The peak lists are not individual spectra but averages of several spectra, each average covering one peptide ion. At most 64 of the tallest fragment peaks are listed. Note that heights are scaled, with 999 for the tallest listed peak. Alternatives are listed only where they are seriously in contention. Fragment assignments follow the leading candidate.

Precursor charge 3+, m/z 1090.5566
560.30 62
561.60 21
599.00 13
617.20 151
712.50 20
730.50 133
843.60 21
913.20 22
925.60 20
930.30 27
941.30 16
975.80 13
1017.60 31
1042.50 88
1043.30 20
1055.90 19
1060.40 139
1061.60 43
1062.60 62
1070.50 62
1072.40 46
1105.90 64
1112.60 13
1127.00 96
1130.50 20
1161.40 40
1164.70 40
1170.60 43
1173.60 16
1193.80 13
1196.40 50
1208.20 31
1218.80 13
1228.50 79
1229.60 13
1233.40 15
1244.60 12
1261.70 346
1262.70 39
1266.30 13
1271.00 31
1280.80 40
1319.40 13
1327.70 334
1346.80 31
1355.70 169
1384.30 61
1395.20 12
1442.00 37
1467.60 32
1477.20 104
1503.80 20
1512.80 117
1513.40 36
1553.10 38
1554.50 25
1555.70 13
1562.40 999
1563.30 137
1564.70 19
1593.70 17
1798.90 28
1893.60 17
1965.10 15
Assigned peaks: b31 2+ at 1562.40; b24-H2O 2+ at 1261.70; b26 2+ at 1355.70; y7 at 617.20; b9 at 1060.40; y8 at 730.50; b30 2+ at 1512.80; b29 2+ at 1477.20; b21 2+ at 1127.00; b9-H2O at 1042.50; b11 at 1228.50; y6 at 560.30; b20 2+ at 1070.50; b27 2+ at 1384.30; b14 at 1467.60; y11 at 1017.60; b26-H2O 2+ at 1346.80; b8 at 913.20; y9 at 843.60; b30-H2O 2+ at 1503.80; y12 at 1130.50
Possible identities:
1) GTNYFC(+57.02)LGFPAPAASPELFVLSSILGGDAAVK - 0.90
Mods: carbamidomethylation on C6
Elemental formula: C151H229N35O44S
Theoretical neutral mass: 3268.6478 Da
Backbone bonds with an ion: 14 of 31

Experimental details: Sample from Schizosaccharomyces pombe. Fragmentation used: CID. The fragment scans are low resolution (about ±0.5 m/z).